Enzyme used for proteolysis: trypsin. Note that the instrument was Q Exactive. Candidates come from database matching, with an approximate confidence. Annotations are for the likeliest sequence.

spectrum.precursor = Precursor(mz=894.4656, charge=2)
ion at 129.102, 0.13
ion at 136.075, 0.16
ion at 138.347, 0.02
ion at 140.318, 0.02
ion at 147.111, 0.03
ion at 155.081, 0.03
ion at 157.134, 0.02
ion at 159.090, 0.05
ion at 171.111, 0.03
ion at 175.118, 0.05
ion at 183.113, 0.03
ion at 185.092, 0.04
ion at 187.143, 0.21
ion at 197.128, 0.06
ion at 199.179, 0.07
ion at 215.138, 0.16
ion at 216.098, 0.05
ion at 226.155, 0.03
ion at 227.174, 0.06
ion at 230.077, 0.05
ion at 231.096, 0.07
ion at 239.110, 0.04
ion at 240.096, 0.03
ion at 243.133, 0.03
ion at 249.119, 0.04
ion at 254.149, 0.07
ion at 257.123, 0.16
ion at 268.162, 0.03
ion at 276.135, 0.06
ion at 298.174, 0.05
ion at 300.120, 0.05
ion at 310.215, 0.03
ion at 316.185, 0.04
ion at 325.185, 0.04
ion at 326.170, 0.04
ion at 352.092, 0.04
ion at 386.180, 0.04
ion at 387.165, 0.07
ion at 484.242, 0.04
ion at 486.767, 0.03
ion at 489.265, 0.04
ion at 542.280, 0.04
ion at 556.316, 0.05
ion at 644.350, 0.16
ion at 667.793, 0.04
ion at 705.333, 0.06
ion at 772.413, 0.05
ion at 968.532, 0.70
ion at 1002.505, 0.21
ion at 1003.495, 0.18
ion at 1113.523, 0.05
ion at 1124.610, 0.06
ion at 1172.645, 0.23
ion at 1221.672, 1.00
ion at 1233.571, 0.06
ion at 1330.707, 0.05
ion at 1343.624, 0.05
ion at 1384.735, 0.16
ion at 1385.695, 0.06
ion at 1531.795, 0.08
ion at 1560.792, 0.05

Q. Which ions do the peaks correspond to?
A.
ion	m/z
y1 +R	175.118
y5	644.350
y6 +Q	772.413
y8 +PV	968.532
y10 +GV	1124.610
y11 +P	1221.672
y12 +Y	1384.735
y13 +F	1531.795
b3 +QGA	257.123
b3-H2O	239.110
b3-NH3	240.096
b4-H2O	386.180
b4-NH3	387.165
int. PG	155.081
int. VP	197.128
int. PGV	254.149
int. GAF	276.135
int. PVQ	325.185
immonium Y	136.075

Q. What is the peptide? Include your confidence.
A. QGAFYPGVPVQPVC(cam)IR
Estimated confidence: confident

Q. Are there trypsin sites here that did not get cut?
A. No, none.

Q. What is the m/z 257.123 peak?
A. Assignment for m/z 257.123: b3, i.e. the first 3 residues (QGA), charge 1+.